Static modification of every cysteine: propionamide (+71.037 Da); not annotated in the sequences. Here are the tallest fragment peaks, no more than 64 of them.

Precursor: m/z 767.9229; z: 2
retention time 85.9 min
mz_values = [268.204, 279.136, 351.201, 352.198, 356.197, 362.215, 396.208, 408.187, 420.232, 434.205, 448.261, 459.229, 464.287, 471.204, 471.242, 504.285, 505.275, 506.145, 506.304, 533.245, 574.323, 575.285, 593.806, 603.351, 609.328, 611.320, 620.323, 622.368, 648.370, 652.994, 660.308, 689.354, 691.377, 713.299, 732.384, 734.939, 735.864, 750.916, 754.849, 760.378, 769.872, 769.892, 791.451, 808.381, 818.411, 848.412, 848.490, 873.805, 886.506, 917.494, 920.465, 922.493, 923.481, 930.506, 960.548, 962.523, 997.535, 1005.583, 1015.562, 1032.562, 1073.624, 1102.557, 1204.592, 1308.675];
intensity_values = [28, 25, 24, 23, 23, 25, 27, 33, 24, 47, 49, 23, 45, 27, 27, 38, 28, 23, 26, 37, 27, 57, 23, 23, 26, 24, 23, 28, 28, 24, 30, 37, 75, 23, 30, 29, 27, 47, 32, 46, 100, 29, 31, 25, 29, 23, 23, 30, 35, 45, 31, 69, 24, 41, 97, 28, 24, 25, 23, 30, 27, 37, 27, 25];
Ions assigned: 420.232 -> y3+, 691.377 -> y6+, 960.548 -> y9+, 1073.624 -> y10+, 575.285 -> b6+
Possible identities:
- FGAN(+0.98)AILGVSLAVCK: about even
Precursor neutral mass: 1533.831 Da

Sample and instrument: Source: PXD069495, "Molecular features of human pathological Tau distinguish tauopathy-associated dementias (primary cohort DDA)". Biological source: Homo sapiens. Recorded for this sample: material: cerebral cortex; clinical group: Alzheimer disease; extract: sarkosyl-insoluble fraction. The sample was digested using trypsin. The instrument in this experiment was timsTOF Pro.